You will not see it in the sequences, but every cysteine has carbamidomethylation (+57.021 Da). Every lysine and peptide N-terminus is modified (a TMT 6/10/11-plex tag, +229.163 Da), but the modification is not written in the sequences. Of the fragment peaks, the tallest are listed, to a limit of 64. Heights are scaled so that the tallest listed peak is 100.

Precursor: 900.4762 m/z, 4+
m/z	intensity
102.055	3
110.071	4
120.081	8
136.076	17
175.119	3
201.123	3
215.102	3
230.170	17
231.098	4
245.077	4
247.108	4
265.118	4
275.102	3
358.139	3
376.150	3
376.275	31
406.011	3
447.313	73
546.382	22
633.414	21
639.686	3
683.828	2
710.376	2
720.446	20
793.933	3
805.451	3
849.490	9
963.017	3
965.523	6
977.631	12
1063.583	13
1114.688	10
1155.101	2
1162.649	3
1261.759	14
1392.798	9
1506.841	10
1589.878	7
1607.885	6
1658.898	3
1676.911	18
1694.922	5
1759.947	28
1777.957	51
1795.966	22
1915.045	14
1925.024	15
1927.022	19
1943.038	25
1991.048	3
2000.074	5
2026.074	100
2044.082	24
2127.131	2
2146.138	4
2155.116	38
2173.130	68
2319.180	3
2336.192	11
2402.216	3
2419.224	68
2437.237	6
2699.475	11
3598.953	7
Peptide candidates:
1) GKPVHHFMNTSTFTEYTVVDESSVAK - 99%
Molecular formula: C153[13C]12H255N36[15N]3O48S; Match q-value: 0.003; Species: Homo sapiens; Precursor neutral mass: 3597.876 Da; Order not fixed by the main ion series: G1-H5, V19-D20
Ion assignments:
102.06 → E immonium
110.07 → H immonium
120.08 → F immonium
136.08 → Y immonium
201.12 → internal TV
215.10 → internal VD
230.17 → tag ion
231.10 → internal TE
245.08 → internal DE
247.11 → internal YT-H2O
265.12 → internal YT
376.28 → y_1
447.31 → y_2
546.38 → y_3
633.41 → y_4
720.45 → y_5
849.49 → y_6
963.02 → b_13-H2O^2
977.63 → b_5
1063.58 → y_8
1114.69 → b_6
1162.65 → y_9
1261.76 → b_7
1392.80 → b_8
1506.84 → b_9
1589.88 → b_10-H2O
1607.89 → b_10
1676.91 → b_11-H2O
1694.92 → b_11
1777.96 → b_12-H2O
1795.97 → b_12
1915.05 → a_13
1925.02 → b_13-H2O
1943.04 → b_13
2026.07 → b_14-H2O
2044.08 → b_14
2155.12 → b_15-H2O
2173.13 → b_15
2319.18 → b_16-NH3
2336.19 → b_16
2419.22 → b_17-H2O
2437.24 → b_17

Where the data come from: Biological source: Homo sapiens. The sample: material: esophageal biopsy; multiplexed: Barrett's esophagus, paired adjacent normal and non-Barrett's control biopsies. Protease used: trypsin. Acquired on Q Exactive HF-X. Fragment peaks have been charge-reduced to 1+ wherever their charge could be determined.